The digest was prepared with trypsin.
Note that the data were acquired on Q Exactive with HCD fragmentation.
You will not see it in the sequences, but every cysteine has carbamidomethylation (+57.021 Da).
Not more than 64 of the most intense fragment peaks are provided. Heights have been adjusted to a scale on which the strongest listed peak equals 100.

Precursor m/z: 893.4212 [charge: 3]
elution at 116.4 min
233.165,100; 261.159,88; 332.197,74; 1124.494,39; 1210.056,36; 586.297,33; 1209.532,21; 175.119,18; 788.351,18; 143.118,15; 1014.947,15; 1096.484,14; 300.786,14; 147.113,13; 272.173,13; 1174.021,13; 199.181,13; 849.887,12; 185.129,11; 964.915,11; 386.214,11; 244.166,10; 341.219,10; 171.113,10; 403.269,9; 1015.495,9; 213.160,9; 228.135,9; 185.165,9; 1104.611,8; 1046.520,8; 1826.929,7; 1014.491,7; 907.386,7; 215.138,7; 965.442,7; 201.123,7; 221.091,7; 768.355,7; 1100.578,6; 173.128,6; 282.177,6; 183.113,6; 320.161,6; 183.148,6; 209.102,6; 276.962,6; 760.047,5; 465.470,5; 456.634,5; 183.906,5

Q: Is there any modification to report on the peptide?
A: No, there is none to report.

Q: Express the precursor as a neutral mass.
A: Applying (m/z − 1.00728) × 3 yields 2677.242 Da.

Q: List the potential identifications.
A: FIAVGYVDDTEFVRYDSDAENPR (99%)

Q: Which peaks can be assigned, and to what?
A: 175.119 (y1) | 272.173 (y2) | 386.214 (y3) | 586.297 (y5) | 788.351 (y7) | 849.887 (y14^2+) | 964.915 (y16^2+) | 1124.494 (y19^2+) | 1174.021 (y20^2+) | 1209.532 (y21^2+) | 261.159 (b2) | 332.197 (b3) | 233.165 (a2) | 143.118 (int(AV-28)) | 171.113 (int(AV)) | 185.129 (int(IA)) | 221.091 (int(GY)) | 228.135 (int(AVG)) | 320.161 (int(VGY)) | 341.219 (int(IAVG))

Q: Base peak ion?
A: The peak at m/z 233.165 is a2: the first 2 residues (FI), charge 1+, minus CO.

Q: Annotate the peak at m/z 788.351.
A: The ion y7 accounts for m/z 788.351: the last 7 residues (SDAENPR), charge 1+.